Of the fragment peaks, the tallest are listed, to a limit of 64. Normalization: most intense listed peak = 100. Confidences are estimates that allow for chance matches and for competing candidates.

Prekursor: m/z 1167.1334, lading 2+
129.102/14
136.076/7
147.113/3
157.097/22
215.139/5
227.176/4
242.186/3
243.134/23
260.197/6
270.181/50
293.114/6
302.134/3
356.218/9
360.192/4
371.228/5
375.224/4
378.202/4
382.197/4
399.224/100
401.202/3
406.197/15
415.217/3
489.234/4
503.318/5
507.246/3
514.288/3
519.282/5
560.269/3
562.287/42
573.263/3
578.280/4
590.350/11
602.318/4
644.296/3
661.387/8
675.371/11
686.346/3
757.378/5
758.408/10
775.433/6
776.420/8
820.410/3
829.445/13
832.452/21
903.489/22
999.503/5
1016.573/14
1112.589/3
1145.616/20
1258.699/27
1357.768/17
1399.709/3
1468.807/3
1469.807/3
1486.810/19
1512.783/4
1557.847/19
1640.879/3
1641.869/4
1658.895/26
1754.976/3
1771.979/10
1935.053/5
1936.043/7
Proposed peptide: (carb)-ILEYLTAEVLELAGNASKDLK
Conf.: secure
Other candidates: nothing close
Mods: carbamylation on the N-terminus | Molecular formula: C104H173N25O35 | Mass error: -0.1 ppm | Explained intensity: 91% | Backbone bonds with an ion: 20 of 20 | Observed mass: 2332.252 Da
Fragment assignments: 129.102 (a1), 136.076 (imm. Y), 147.113 (y1), 157.097 (b1), 215.139 (internal-LT), 242.186 (a2), 243.134 (internal-LE), 260.197 (y2), 270.181 (b2), 293.114 (internal-EY), 302.134 (internal-TAE), 356.218 (internal-LEL), 360.192 (internal-YLT-H2O), 371.228 (a3), 375.224 (y3), 378.202 (internal-YLT), 399.224 (b3), 401.202 (internal-TAEV), 406.197 (internal-LEY), 415.217 (internal-LTAE), 503.318 (y4), 507.246 (internal-EYLT), 519.282 (internal-LEYL), 562.287 (b4), 590.350 (y5), 661.387 (y6), 675.371 (b5), 758.408 (b6-H2O), 775.433 (y7), 776.420 (b6), 829.445 (b7-H2O), 832.452 (y8), 903.489 (y9), 1016.573 (y10), 1145.616 (y11), 1258.699 (y12), 1357.768 (y13), 1468.807 (y14-H2O), 1469.807 (y14-H2O isotope), 1486.810 (y14), 1557.847 (y15), 1640.879 (y16-H2O), 1641.869 (y16-NH3), 1658.895 (y16), 1771.979 (y17), 1935.053 (y18), 1936.043 (y18 isotope)

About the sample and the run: Species of origin: Homo sapiens. Sample details: clinical group: histologically normal; time: adult; material: natural killer cells; extract: basic reversed-phase peptide fractionation; method: basic reversed-phase fractionation, LTQ Orbitrap Elite; fraction: 02. Dissociation method: HCD.